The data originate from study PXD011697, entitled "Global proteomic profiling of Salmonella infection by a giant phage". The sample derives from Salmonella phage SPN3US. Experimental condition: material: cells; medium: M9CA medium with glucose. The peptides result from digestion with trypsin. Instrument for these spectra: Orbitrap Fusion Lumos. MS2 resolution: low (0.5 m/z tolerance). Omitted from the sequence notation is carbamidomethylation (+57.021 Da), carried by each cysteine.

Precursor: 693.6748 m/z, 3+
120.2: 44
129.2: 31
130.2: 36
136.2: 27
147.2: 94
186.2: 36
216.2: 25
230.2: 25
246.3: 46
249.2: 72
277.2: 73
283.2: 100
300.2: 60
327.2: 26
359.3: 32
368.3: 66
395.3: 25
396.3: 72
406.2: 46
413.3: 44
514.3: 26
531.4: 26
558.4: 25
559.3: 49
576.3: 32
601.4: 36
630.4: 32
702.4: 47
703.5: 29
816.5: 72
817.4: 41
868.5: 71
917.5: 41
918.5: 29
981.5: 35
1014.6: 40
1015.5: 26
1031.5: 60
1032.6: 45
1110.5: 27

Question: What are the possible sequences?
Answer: QGNLYAGDTQNTNTNQLVK (0.99)

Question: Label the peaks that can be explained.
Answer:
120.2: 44 ?
129.2: 31 y1-18
130.2: 36 ?
136.2: 27 Y immonium
147.2: 94 y1
186.2: 36 b2
216.2: 25 ?
230.2: 25 ?
246.3: 46 y2
249.2: 72 ?
277.2: 73 ?
283.2: 100 b3-17
300.2: 60 b3
327.2: 26 ?
359.3: 32 y3
368.3: 66 ?
395.3: 25 b4-18
396.3: 72 b4-17
406.2: 46 ?
413.3: 44 b4
514.3: 26 ?
531.4: 26 ?
558.4: 25 b5-18
559.3: 49 b5-17
576.3: 32 b5
601.4: 36 y5
630.4: 32 b6-17 or y11^2+
702.4: 47 y6
703.5: 29 ?
816.5: 72 y7
817.4: 41 y7 isotope
868.5: 71 ?
917.5: 41 y8
918.5: 29 y8 isotope
981.5: 35 ?
1014.6: 40 ?
1015.5: 26 ?
1031.5: 60 y9
1032.6: 45 y9 isotope
1110.5: 27 ?